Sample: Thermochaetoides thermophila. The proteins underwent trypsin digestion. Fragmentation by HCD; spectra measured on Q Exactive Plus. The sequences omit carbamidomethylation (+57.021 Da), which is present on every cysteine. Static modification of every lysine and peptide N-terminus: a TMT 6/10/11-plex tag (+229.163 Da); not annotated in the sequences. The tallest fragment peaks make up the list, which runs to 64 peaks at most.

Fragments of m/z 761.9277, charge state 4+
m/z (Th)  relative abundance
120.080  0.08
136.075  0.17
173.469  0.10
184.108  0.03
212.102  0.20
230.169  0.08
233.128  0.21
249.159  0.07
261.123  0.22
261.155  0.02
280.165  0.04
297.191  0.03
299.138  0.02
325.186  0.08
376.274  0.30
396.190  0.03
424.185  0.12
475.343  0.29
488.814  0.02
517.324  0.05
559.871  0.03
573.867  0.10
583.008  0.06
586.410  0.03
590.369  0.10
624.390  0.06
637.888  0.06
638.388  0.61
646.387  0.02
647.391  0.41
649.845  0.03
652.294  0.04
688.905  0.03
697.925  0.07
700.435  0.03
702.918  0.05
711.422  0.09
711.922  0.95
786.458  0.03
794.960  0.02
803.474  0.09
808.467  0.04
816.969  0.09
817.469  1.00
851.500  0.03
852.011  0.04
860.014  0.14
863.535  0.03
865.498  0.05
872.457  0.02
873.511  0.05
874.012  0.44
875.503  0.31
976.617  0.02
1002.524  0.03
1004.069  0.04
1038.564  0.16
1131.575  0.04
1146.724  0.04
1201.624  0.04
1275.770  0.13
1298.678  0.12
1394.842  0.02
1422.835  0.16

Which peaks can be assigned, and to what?
817.469 (b10++), 711.922 (b8++), 638.388 (b7++), 874.012 (b11++), 647.391 (y4), 875.503 (y6), 376.274 (y1), 475.343 (y2), 261.123 (internal-PY), 233.128 (internal-PY-CO), 212.102 (internal-PN), 136.075 (imm(Y)), 1038.564 (y7), 1422.835 (b8), 1275.770 (b7), 424.185 (internal-PYY), 1298.678 (y9), 573.867 (b6++), 590.369 (y3), 230.169 (tag ion), 120.080 (imm(F)), 325.186 (internal-PNL), 865.498 (b11-NH3++), 702.918 (b8-H2O++), 517.324 (b5++), 1201.624 (y8), 1146.724 (b6), 652.294 (internal-PYYID), 808.467 (b10-H2O++), 1004.069 (b13++), 649.845 (y9++), 863.535 (b3), 184.108 (internal-PN-CO), 976.617 (b4), 1394.842 (a8), 488.814 (b4++)

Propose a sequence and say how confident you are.
1. KFELGLEFPNLPYYIDGDVK (prob. 99%)

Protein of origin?
Glutathione S-transferase class-mu 26 kDa isozyme (P08515, Schistosoma japonicum), residues 45 to 64.